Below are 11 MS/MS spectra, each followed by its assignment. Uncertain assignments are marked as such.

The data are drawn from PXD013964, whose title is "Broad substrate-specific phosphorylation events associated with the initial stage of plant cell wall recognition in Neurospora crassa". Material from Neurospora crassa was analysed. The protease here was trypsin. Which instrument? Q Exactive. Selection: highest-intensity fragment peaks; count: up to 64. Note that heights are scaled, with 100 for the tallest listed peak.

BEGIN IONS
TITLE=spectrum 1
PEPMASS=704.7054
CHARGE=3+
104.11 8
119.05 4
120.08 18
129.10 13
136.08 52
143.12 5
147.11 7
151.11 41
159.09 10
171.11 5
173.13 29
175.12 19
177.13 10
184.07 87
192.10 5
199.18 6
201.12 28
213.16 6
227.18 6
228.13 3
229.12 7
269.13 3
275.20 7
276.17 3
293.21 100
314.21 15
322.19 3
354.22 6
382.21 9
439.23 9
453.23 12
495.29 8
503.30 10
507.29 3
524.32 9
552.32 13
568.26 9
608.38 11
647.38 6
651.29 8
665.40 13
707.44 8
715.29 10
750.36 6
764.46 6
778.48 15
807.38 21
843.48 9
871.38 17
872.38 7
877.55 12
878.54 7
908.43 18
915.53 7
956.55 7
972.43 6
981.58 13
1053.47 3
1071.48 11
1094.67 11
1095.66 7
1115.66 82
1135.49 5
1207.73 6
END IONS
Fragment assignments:
y1 +R: 175.12
y2 +F: 322.19
y3 +M: 453.23
y4 +D: 568.26
y5 +M(ox): 715.29
y7 +GV: 871.38
y8 +T: 972.43
y9 +Y: 1135.49
b2 +LG: 171.11
b5 +PGG: 382.21
b6 +G: 439.23
b7 +I: 552.32
b8 +L: 665.40
b9 +L: 778.48
b10 +V: 877.55
y5-CH4SO: 651.29
y6-CH4SO: 750.36
y7-CH4SO: 807.38
y8-CH4SO: 908.43
b8-H2O: 647.38
a2: 143.12
a5: 354.22
a7: 524.32
internal GGI: 228.13
internal GPGG: 269.13
internal PGGGIL: 495.29
imm. F: 120.08
imm. Y: 136.08
Sequence: LGPGGGILLVVYTGVM(ox)DMFR via the M+1 peak - 99%
Protein's organism: Neurospora crassa
Order not shown by the fragments: L1-G2, P3-G5, G14-V15

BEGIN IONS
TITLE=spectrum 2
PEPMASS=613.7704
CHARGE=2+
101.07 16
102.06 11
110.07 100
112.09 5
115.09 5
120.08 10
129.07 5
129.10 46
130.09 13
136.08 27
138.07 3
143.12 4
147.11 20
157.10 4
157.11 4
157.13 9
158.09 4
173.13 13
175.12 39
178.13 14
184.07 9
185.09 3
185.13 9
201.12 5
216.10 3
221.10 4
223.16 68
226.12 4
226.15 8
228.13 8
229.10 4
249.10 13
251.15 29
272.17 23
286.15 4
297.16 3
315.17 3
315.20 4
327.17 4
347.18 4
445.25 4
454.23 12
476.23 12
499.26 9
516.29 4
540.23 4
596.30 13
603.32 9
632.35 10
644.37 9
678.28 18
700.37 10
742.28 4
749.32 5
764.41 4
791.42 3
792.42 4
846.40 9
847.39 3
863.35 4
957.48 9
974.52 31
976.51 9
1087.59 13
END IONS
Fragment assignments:
y1 +R: 175.12
y4 +SMM(ox): 540.23
y6 +SD: 742.28
b2 +LA: 185.13
y1-H2O: 157.11
y1-NH3: 158.09
y7-CH4SO: 749.32
a2: 157.13
imm. R-NH3: 112.09
Sequence: LANNASDSMM(ox)R via the M+1 peak - 20%; else LANNASDSM(ox)MR via the M+1 peak - 20%
Localization is not certain.

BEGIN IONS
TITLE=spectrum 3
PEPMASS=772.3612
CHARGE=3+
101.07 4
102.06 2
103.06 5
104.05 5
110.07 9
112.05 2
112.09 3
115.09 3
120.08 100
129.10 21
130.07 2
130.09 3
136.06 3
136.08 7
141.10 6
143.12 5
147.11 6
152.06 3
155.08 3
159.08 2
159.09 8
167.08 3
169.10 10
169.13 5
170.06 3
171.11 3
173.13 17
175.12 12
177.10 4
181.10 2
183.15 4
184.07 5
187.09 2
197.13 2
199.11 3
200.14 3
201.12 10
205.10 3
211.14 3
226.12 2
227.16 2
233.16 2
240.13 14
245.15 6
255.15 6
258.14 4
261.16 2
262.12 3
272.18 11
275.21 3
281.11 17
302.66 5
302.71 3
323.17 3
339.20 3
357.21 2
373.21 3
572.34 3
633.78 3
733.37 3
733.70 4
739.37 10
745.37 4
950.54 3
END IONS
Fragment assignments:
y1 +R: 175.12
y4^2 +SAR: 245.15
y5^2 +D: 302.66
y11^2: 633.78
b2 +SL: 201.12
b10-H3PO4: 950.54
a2: 173.13
precursor-H3PO4^3: 739.37
imm. M: 104.05
imm. R-NH3: 112.09
Sequence: SLAGVLRPSS(ph)PTSMMDDSARR via the M+1 peak - 55%; else SLAGVLRPS(ph)SPTSMMDDSARR via the M+1 peak - 15%
Localization is not certain.

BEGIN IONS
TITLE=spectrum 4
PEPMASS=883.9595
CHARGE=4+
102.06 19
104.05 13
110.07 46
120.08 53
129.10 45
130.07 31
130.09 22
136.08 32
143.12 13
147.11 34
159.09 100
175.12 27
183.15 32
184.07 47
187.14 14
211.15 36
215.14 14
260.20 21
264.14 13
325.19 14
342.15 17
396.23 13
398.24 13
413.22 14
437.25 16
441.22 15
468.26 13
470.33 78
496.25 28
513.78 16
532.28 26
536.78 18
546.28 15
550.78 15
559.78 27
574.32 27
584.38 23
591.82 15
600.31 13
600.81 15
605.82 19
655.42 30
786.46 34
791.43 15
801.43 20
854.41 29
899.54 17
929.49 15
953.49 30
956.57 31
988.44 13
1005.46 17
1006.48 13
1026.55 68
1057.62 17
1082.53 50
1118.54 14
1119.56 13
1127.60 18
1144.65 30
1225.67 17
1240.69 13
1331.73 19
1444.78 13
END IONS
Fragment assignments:
y1 +R: 175.12
y3 +YV: 437.25
y4 +H: 574.32
y6 +NL: 801.43
y7 +Q: 929.49
y8 +P: 1026.55
y8^2: 513.78
y9 +T: 1127.60
y10 +L: 1240.69
y12 +GF: 1444.78
y13^2 +H: 791.43
y21^2: 1225.67
b2 +LT: 215.14
b5 +GSH: 496.25
b8 +PFN: 854.41
b9 +V: 953.49
b10 +E: 1082.53
a2: 187.14
a5: 468.26
imm. E: 102.06
imm. H: 110.07
imm. F: 120.08
imm. Y: 136.08
Sequence: LTGSHPFNVEPPLTALFEHGFLTPQNLHYVR via the M+1 peak - 99%
Protein's organism: Neurospora crassa
Order not shown by the fragments: L1-T2, G3-H5, P6-N8, P11-E18, G20-F21, N26-L27, Y29-V30

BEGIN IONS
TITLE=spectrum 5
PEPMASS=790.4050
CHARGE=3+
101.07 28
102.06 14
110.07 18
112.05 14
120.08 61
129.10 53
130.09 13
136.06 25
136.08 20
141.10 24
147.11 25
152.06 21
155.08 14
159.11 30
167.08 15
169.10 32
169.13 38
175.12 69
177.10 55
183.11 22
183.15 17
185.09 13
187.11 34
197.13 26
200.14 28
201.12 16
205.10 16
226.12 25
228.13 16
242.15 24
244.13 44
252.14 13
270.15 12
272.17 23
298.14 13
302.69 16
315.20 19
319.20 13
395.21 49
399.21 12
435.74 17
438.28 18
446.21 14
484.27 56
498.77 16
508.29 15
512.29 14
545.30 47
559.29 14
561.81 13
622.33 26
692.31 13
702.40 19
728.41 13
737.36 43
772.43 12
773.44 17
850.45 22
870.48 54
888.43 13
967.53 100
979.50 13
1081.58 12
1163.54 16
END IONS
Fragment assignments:
y1 +R: 175.12
y6: 702.40
y7 +A: 773.44
y8 +P: 870.48
y8^2: 435.74
y9 +P: 967.53
y9^2: 484.27
y10 +N: 1081.58
b2 +QV: 228.13
b6: 692.31
b8 +PV: 888.43
y4-H2O: 512.29
b3-NH3: 298.14
a1: 101.07
a2: 200.14
internal ATA-H2O: 226.12
internal ATA: 244.13
internal PAT-H2O: 252.14
internal PAT: 270.15
Sequence: QVSS(ph)PLPVLQASNPPATAQNIR via the M+1 peak - 80%; else QVS(ph)SPLPVLQASNPPATAQNIR via the M+1 peak - 5%
Localization is not certain.
Protein's organism: Neurospora crassa

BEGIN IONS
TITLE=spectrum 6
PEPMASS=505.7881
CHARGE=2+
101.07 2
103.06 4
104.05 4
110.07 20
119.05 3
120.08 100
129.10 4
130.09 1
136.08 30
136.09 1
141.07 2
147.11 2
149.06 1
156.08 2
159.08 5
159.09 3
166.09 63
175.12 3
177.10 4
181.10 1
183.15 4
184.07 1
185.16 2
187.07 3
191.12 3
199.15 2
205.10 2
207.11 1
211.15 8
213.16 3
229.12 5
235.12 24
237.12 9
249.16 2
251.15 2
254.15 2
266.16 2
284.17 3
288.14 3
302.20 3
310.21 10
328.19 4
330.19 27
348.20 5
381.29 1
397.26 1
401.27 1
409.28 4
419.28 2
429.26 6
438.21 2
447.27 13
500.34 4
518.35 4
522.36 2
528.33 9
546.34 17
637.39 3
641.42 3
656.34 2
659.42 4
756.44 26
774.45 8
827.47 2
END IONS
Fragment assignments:
y1 +F: 166.09
y2 +A: 237.12
b2 +HP: 235.12
b3 +I: 348.20
b4 +V: 447.27
b5 +V: 546.34
b6 +L: 659.42
b7 +D: 774.45
b3-H2O: 330.19
b4-H2O: 429.26
b5-H2O: 528.33
b6-H2O: 641.42
b7-H2O: 756.44
a4: 419.28
internal DA-CO: 159.08
internal PI-CO: 183.15
internal IV-CO: 185.16
internal DA: 187.07
internal VV: 199.15
internal PI: 211.15
internal IV: 213.16
internal LD: 229.12
internal PIV: 310.21
internal VLD: 328.19
internal PIVVL: 522.36
internal PIVVLD: 637.39
imm. H: 110.07
imm. F: 120.08
Sequence: HPIVVLDAF - 99%
Protein's organism: Neurospora crassa
Peptide ends: one end was not made by the enzyme
Order not shown by the fragments: H1-P2

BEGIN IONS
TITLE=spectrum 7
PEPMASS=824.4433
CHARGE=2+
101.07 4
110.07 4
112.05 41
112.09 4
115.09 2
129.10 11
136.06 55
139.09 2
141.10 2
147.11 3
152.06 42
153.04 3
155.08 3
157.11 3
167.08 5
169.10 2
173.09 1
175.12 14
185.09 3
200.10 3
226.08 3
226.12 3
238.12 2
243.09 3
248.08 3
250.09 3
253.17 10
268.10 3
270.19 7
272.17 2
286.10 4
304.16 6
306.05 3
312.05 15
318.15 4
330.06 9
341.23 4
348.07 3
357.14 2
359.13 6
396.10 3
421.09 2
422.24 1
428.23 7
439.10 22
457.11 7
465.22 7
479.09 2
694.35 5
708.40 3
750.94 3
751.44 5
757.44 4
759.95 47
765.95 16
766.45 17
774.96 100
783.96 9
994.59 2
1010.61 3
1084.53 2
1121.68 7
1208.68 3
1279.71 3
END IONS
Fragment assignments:
y1 +R: 175.12
b2 +IR: 270.19
b3 +A: 341.23
b11: 1121.68
y1-H2O: 157.11
y4-H3PO4: 428.23
y12-H3PO4: 1208.68
y13-H3PO4: 1279.71
b2-NH3: 253.17
precursor-H3PO4^2: 774.96
imm. Q: 101.07
imm. R-NH3: 112.09
Sequence: IRAPQSVVAAKPSS(ph)R via the M+1 peak - 30%; else IRAPQSVVAAKPS(ph)SR via the M+1 peak - 20%
Localization is not certain.

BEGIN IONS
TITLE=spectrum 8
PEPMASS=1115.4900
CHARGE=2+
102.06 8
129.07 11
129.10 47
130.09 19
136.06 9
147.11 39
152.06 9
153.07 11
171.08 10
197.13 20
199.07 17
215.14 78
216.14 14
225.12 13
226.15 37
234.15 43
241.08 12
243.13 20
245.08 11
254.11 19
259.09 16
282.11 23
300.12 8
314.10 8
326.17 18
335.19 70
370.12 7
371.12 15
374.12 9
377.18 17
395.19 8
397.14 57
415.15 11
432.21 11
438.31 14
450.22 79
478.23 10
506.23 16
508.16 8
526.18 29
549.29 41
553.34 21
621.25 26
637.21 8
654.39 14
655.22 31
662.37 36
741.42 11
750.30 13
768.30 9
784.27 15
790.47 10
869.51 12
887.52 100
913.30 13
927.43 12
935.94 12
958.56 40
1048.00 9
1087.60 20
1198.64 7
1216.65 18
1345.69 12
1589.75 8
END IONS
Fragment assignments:
y1 +K: 147.11
y2 +S: 234.15
y3 +T: 335.19
y4 +D: 450.22
y5 +V: 549.29
y6 +L: 662.37
y7 +K: 790.47
y8 +P: 887.52
y9 +A: 958.56
y10 +E: 1087.60
y11 +E: 1216.65
y12 +E: 1345.69
y14 +DE: 1589.75
b2 +EI: 243.13
y1-H2O: 129.10
y1-NH3: 130.09
y2-H2O: 216.14
y4-H2O: 432.21
y8-H2O: 869.51
y11-H2O: 1198.64
b2-H2O: 225.12
b3-H3PO4: 326.17
a1: 102.06
a2: 215.14
internal PK: 226.15
internal EE-H2O: 241.08
internal ED: 245.08
internal EE: 259.09
internal EDE: 374.12
internal PKLV: 438.31
internal PKLVD: 553.34
internal PKLVDT: 654.39
Sequence: EIT(ph)SEDEEEEAPKLVDTSK via the M+1 peak - 65%; else EITS(ph)EDEEEEAPKLVDTSK via the M+1 peak - 30%
Localization is not certain.
Protein's organism: Neurospora crassa

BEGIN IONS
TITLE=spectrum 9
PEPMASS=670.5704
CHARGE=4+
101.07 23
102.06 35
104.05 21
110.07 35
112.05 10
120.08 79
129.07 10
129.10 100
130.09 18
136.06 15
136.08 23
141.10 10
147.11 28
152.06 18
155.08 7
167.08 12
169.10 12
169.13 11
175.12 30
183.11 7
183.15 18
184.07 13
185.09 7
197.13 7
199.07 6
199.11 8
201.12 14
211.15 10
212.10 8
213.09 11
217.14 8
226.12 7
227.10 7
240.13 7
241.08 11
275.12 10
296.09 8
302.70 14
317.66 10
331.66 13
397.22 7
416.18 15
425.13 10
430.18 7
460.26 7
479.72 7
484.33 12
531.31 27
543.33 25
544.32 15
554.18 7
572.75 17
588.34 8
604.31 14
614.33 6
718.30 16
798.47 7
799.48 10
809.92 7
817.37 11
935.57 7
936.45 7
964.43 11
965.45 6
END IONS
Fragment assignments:
y1 +K: 147.11
y11^2: 604.31
b6^2: 430.18
b7^2 +V: 479.72
b9^2 +AD: 572.75
y1-H2O: 129.10
y1-NH3: 130.09
b4-H3PO4^2: 275.12
b5-H3PO4^2: 331.66
imm. E: 102.06
imm. M: 104.05
imm. H: 110.07
Sequence: RRS(ph)S(ph)LVVADMPVPPHVSSPMVEK via the M+1 peak - 85%
Protein's organism: Neurospora crassa
Order not shown by the fragments: R1-V6, A8-D9, M10-V12, P13-E22

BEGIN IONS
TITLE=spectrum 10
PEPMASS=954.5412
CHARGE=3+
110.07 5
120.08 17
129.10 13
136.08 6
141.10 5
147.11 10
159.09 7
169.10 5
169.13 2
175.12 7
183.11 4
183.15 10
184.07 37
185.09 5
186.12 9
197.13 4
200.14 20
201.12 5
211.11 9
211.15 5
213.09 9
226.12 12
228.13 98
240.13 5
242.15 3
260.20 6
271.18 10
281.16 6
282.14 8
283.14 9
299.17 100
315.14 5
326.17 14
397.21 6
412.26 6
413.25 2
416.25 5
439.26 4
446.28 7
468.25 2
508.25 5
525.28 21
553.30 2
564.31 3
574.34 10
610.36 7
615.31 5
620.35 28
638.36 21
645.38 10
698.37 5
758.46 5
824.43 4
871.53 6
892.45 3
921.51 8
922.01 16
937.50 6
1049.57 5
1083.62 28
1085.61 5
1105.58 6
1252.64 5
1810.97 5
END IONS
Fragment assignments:
y1 +K: 147.11
y2 +I: 260.20
y3 +W: 446.28
y5 +GA: 574.34
y6 +A: 645.38
y7 +L: 758.46
y8 +L: 871.53
y10 +PD: 1083.62
b2 +NL: 228.13
b3 +A: 299.17
b4 +I: 412.26
y1-H2O: 129.10
b2-NH3: 211.11
b3-H2O: 281.16
b3-NH3: 282.14
a2: 200.14
a3: 271.18
internal IP-CO: 183.15
internal PD-CO: 185.09
internal IP: 211.15
internal PD: 213.09
internal PQ: 226.12
internal LAG: 242.15
internal PQG: 283.14
internal GAW: 315.14
internal LPD: 326.17
internal PIGE: 397.21
internal LPDL: 439.26
internal PIGEA: 468.25
internal PIGEAF: 615.31
imm. F: 120.08
imm. W: 159.09
Sequence: NLAIPQGN(deam)KIPIGEAFLPDLLAGAWIK via the M+1 peak - 45%; else NLAIPQGNKIPIGEAFLPDLLAGAWIK via the M+2 peak - 30%; else NLAIPQ(deam)GNKIPIGEAFLPDLLAGAWIK via the M+1 peak - 15%
Either deamidation, or the instrument picked a heavier isotope.
Protein's organism: Neurospora crassa

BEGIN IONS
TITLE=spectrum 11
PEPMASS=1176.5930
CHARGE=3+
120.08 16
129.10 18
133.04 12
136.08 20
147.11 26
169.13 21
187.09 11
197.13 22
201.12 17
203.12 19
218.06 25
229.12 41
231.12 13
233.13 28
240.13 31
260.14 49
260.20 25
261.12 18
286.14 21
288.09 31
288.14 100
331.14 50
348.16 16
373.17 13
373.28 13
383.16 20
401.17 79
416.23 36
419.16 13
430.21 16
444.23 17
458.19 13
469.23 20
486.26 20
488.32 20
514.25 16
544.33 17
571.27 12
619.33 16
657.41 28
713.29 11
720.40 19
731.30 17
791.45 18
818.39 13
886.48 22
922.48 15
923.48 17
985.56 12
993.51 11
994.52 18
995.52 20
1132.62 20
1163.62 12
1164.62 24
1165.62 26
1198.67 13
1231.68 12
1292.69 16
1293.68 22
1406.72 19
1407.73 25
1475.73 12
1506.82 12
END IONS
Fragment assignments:
y4: 416.23
y5 +K: 544.33
y6 +I: 657.41
y8 +ND: 886.48
y9 +V: 985.56
y10 +F: 1132.62
y11 +V: 1231.68
y13 +ED: 1475.73
b2 +TW: 288.14
a2: 260.14
internal GEV: 286.14
internal PYS: 348.16
internal SGEV: 373.17
imm. F: 120.08
imm. Y: 136.08
Sequence: TWLPYSSALSSGEVPVYTLEDVFVNDIKGPSR via the M+1 peak - 90%
Protein's organism: Neurospora crassa
Order not shown by the fragments: T1-W2, L3-L19, E20-D21, N25-D26, G29-R32